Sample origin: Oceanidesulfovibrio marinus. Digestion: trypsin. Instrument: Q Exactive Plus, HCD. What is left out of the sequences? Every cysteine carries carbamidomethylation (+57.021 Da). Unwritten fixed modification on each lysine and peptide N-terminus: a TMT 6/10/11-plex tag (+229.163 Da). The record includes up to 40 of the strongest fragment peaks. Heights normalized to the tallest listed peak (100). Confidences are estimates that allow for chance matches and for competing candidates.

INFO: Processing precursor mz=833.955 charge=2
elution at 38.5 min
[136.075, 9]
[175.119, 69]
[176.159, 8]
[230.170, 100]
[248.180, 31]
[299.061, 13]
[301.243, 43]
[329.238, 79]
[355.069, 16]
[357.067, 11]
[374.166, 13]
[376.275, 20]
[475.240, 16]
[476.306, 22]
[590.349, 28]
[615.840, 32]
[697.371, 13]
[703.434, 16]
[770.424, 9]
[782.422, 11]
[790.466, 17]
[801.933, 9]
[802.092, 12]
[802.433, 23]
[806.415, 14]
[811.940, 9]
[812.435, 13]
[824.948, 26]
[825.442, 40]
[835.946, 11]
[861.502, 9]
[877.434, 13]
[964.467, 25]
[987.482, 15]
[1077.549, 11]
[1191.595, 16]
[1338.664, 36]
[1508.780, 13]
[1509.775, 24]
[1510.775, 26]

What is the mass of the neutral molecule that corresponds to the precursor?
In daltons, 1665.895, from (m/z − 1.00728) × 2.

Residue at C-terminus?
It is arginine (R).

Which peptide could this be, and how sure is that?
VFNLSAGSTGLSER [high]

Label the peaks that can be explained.
mz,ion
175.119,y1
230.170,intact tag
301.243,a1
329.238,b1
374.166,y3-17
476.306,b2
590.349,b3
703.434,b4
790.466,b5
824.948,prec-18^2
825.442,prec-17^2
861.502,b6
877.434,y9
964.467,y10
1077.549,y11
1191.595,y12
1338.664,y13